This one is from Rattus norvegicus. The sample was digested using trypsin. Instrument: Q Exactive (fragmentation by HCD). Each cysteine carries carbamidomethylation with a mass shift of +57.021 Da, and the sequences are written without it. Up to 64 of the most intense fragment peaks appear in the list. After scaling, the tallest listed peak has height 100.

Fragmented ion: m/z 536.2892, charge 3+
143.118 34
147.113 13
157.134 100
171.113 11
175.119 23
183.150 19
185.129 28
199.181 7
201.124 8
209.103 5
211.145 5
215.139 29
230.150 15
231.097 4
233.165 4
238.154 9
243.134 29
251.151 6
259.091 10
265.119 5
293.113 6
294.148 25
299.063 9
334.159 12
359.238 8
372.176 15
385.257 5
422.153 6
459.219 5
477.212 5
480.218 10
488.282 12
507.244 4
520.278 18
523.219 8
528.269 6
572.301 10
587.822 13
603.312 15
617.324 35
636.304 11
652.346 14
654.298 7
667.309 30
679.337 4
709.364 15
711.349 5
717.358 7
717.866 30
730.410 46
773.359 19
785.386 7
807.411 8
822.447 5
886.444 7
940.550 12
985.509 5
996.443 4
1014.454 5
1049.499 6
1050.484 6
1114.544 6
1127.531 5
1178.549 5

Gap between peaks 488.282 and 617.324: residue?
The match is glutamate (E): gap 129.042, residue mass 129.043.

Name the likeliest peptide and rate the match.
KVEYM(+15.99)PLLEEALR
Probability: 0.99

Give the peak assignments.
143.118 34 unknown
147.113 13 unknown
157.134 100 unknown
171.113 11 unknown
175.119 23 y1
183.150 19 unknown
185.129 28 unknown
199.181 7 unknown
201.124 8 unknown
209.103 5 unknown
211.145 5 b2-NH3
215.139 29 unknown
230.150 15 unknown
231.097 4 unknown
233.165 4 unknown
238.154 9 unknown
243.134 29 unknown
251.151 6 unknown
259.091 10 unknown
265.119 5 unknown
293.113 6 unknown
294.148 25 unknown
299.063 9 unknown
334.159 12 b5²⁺
359.238 8 y3
372.176 15 internal LEE
385.257 5 unknown
422.153 6 unknown
459.219 5 unknown
477.212 5 unknown
480.218 10 unknown
488.282 12 y4
507.244 4 unknown
520.278 18 b4
523.219 8 unknown
528.269 6 unknown
572.301 10 unknown
587.822 13 unknown
603.312 15 b5-CH4SO
617.324 35 y5
636.304 11 unknown
652.346 14 unknown
654.298 7 unknown
667.309 30 b5
679.337 4 unknown
709.364 15 unknown
711.349 5 unknown
717.358 7 unknown
717.866 30 unknown
730.410 46 y6
773.359 19 unknown
785.386 7 unknown
807.411 8 unknown
822.447 5 unknown
886.444 7 unknown
940.550 12 y8
985.509 5 unknown
996.443 4 unknown
1014.454 5 unknown
1049.499 6 unknown
1050.484 6 unknown
1114.544 6 unknown
1127.531 5 unknown
1178.549 5 unknown

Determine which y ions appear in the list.
y1, y3, y4, y5, y6 and y8.

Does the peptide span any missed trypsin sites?
n = 1; after K1.

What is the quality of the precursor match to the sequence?
The error is +1.3 ppm relative to the theoretical m/z of 536.2885.